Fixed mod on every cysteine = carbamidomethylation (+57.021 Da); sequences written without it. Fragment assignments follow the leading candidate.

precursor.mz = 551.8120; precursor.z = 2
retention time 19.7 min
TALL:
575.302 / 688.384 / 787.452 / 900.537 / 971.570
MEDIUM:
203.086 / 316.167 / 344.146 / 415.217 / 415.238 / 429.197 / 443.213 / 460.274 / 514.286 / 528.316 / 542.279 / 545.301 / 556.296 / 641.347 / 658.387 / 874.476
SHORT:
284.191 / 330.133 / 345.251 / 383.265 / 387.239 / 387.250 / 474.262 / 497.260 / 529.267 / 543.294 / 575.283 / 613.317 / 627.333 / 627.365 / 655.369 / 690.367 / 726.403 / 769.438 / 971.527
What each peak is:
b2 203.086
b3 316.167
LDD internal 344.146
y3 345.251
a4 387.239
b4 415.238
DDVV internal 429.197
VLDD internal 443.213
y4 460.274
b5 528.316
parent-17^2 543.294
y5 575.302
y6 688.384
y7-18 769.438
y7 787.452
y8 900.537
y9 971.570
Top hit: MAIVLDDVVK (99%)
Modified residues: none; Molecular formula: C49H87N11O15S; Monoisotopic mass: 1101.6104 Da; Precursor error: -0.8 ppm; Observed mass: 1101.609 Da; Order not shown by the fragments: V8-K10

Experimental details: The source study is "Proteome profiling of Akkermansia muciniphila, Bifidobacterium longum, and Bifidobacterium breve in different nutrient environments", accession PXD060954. Biological source: Akkermansia muciniphila ATCC BAA-835. Sample conditions: strain: ATCC BAA-835; treatment: monoculture; medium: BHI base medium; material: cell pellet; time: 24 h. The digesting enzyme was trypsin. For these measurements the instrument was timsTOF Pro.